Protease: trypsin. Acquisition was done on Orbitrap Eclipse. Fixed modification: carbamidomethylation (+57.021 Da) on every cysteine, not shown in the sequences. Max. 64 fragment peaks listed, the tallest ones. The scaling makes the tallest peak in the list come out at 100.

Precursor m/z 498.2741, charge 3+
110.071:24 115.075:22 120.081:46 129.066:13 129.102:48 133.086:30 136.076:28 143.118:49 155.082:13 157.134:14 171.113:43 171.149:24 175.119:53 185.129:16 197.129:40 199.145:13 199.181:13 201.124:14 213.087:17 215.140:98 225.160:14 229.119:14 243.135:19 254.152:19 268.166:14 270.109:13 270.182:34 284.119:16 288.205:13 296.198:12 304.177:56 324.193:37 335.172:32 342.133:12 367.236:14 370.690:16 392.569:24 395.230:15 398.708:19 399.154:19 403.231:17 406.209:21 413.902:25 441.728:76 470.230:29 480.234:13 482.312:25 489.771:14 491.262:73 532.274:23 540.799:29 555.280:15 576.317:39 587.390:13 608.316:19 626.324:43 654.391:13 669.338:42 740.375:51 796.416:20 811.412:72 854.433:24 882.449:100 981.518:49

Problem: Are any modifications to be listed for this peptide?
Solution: No modification to report.

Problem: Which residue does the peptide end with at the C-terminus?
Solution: R (arginine).

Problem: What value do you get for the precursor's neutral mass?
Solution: 1491.800 Da, the result of (m/z minus 1.00728) times 3.

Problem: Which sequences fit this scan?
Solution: EIVAVVAAAHELDR - 99%

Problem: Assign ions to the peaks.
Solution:
  110.071 imm(H)
  143.118 int. VA-CO
  171.113 int. VA
  171.149 int. VV-CO
  175.119 y1
  199.145 int. VV
  201.124 int. LD-CO
  215.140 a2
  229.119 int. LD
  243.135 b2
  270.182 int. VAV
  324.193 b3-H2O
  335.172 y5 2+
  370.690 y6 2+
  395.230 b4-H2O
  403.231 y3
  406.209 y7 2+
  441.728 y8 2+
  491.262 y9 2+
  532.274 y4
  540.799 y10 2+
  576.317 y11 2+
  669.338 y5
  740.375 y6
  811.412 y7
  882.449 y8
  981.518 y9

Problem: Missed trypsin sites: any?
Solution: The peptide contains none.

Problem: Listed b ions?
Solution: b2.

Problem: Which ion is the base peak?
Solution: You are looking at y8 at m/z 882.449, which corresponds to the last 8 residues (AAAHELDR), charge 1+.